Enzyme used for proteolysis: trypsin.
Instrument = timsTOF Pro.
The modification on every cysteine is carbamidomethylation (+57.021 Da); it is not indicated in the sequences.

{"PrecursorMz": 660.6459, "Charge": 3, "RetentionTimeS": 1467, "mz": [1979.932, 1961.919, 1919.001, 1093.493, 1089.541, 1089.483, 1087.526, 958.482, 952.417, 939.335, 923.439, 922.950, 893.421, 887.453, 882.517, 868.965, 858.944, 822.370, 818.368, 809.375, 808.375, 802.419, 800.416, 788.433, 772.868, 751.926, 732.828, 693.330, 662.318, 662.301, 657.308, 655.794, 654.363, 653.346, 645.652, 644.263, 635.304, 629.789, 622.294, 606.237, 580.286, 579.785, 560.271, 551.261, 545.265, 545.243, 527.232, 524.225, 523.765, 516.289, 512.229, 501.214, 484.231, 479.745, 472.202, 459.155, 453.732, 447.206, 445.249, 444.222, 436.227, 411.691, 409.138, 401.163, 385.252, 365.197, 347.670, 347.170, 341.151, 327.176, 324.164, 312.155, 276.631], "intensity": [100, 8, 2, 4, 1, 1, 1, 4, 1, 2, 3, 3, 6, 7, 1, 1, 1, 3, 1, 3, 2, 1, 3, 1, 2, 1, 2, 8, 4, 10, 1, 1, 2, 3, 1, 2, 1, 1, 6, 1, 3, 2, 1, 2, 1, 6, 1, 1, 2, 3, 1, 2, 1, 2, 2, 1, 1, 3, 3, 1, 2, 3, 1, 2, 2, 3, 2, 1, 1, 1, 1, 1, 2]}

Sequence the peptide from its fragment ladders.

The precursor sits at m/z 660.6459 with charge 3+, so the neutral mass is 1978.916 Da.

y series, C-terminal residue first, counted from water plus a proton (19.018):
y ion 445.249: +426.231 = an open gap
y ion 516.289: +71.040 = A
y ion 653.346: +137.057 = H
y ion 800.416: +147.070 = F
y ion 887.453: +87.037 = S
y ion 958.482: +71.029 = A
y ion 1087.526: +129.044 = E
From the last y ion to the whole peptide (MH+): 892.40 = an open gap

b-ion series, N-terminus onward, starting at 1.007 (a proton):
b ion 365.197: +364.190 = an open gap
b ion 436.227: +71.030 = A
b ion 551.261: +115.034 = D
b ion 622.294: +71.033 = A
b ion 693.330: +71.036 = A
b ion 822.370: +129.040 = E
b ion 893.421: +71.051 = A
b ion 1093.493: +200.072 = a mass that would fit A + E

Sequence with mass gaps: [364.190 Da]ADAAEAEASFHA[426.231 Da].

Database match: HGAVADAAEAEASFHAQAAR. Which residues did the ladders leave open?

364.190: HGAV, 364.186 by calculation
426.231: QAAR, 426.234 by calculation
The peptide's calculated mass is 1978.925 Da.

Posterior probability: 99%
Identified fragments:
327.18	y6(2+)
347.17	b8(2+)
365.20	b4
401.16	AEAE internal
411.69	b9(2+)
436.23	b5
444.22	y8(2+)
445.25	y4
447.21	b10(2+)
479.75	y9(2+)
484.23	FHAQ internal
516.29	y5
551.26	b6
579.79	y11(2+)
580.29	y11(2+) 13C
622.29	b7
635.30	y12-H2O(2+)
653.35	y6
693.33	b8
732.83	b15(2+)
772.87	y15(2+)
800.42	y7
808.38	y16(2+)
822.37	b9
887.45	y8
893.42	b10
958.48	y9
1087.53	y10
1093.49	b12
1979.93	prec